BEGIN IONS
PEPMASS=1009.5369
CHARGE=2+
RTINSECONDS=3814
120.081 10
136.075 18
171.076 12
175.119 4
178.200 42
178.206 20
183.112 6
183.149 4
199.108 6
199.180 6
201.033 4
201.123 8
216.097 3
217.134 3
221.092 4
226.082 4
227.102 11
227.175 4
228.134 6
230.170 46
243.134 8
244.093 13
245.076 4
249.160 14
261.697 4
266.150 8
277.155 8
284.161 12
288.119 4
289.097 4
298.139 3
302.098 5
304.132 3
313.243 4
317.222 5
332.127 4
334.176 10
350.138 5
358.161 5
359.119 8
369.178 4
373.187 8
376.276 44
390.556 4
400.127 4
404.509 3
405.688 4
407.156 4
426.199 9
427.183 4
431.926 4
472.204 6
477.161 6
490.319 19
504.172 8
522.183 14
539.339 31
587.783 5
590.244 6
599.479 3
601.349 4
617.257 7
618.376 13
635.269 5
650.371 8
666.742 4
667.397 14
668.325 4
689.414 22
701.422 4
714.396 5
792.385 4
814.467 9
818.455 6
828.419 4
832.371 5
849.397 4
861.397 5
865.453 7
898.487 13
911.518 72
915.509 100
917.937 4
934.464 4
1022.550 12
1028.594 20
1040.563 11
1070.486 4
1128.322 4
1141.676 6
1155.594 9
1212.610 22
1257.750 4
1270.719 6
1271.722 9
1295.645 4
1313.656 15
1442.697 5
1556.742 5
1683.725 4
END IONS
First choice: IYGADDIELLPEAQNK[TMT6plex] (confidence 0.99)
Formula: C87[13C]4H145N20[15N]O30 | Calculated mass: 2017.0571 Da | Organism: Mus musculus | Measured neutral mass: 2017.059 Da | Order not shown by the fragments: I1-Y2, A4-D6
Assignments: immonium Y at 136.075 | whole tag at 230.170 | int GAD at 244.093 | a2 at 249.160 | b2 at 277.155 | int PEA at 298.139 | int ADD at 302.098 | b3 at 334.176 | int DIE at 358.161 | int GADD at 359.119 | y1 at 376.276 | int YGAD at 407.156 | int PEAQ at 426.199 | y2 at 490.319 | y3-NH3 at 601.349 | b6-H2O at 617.257 | y3 at 618.376 | b6 at 635.269 | y4 at 689.414 | y5 at 818.455 | y6-NH3 at 898.487 | y6 at 915.509 | y7 at 1028.594 | y8 at 1141.676 | y9 at 1270.719

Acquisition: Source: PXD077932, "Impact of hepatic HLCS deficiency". Source organism: Mus musculus. Experimental condition: run type: fraction series; material: liver; genotype: Hlcs floxed; time: 24 h fasted; tmt mix: eGFP-injected control and iCre-injected Hlcs liver knockout; fraction: 20. Digestion: trypsin. Spectra from Orbitrap Fusion Lumos, fragmentation method HCD.